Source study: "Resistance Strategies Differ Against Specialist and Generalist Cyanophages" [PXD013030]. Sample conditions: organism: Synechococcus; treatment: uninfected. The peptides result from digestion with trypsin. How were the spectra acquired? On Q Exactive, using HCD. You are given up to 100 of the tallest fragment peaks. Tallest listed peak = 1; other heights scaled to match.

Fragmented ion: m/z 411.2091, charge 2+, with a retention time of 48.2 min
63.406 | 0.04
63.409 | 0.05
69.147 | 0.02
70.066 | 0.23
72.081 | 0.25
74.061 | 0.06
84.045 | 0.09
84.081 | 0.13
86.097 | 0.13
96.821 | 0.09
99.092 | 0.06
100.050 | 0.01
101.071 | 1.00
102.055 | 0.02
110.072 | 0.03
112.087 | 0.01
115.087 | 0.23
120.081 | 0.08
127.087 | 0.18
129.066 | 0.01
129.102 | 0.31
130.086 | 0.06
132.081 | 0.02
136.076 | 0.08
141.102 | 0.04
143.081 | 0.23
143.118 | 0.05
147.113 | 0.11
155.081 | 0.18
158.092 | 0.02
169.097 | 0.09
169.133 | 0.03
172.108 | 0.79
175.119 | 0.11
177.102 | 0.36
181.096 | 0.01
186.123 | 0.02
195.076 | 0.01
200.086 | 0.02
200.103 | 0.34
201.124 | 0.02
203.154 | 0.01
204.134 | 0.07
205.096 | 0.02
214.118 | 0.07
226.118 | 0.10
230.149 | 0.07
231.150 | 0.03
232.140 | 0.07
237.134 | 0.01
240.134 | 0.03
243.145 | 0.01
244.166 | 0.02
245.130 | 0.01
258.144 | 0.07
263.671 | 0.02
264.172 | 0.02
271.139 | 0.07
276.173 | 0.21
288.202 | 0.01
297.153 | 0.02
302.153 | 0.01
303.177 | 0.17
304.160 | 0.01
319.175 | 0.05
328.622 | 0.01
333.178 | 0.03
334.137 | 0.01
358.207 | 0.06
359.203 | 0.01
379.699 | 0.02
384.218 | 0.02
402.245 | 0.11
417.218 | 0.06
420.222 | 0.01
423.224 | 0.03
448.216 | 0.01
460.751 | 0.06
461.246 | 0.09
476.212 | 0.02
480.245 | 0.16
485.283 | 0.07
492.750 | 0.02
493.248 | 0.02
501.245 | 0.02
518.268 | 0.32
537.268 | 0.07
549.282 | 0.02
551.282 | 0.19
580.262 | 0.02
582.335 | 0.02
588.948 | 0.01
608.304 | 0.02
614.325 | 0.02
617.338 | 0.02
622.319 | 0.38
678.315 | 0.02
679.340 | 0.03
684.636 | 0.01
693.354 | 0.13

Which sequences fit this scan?
* (+57.02)-AAAAGFEK (prob. 85%)

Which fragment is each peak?
101.071 -> a1, 172.108 -> a2, 622.319 -> y6, 200.103 -> b2, 129.102 -> y1-H2O, 551.282 -> y5, 480.245 -> y4, 84.081 -> immonium K-NH3, 693.354 -> y7, 147.113 -> y1, 84.045 -> immonium E-H2O, 120.081 -> immonium F, 258.144 -> y2-H2O, 271.139 -> b3, 214.118 -> internal AAA, 130.086 -> y1-NH3, 423.224 -> y3, 102.055 -> immonium E, 243.145 -> a3, 334.137 -> internal GFE, 129.066 -> b1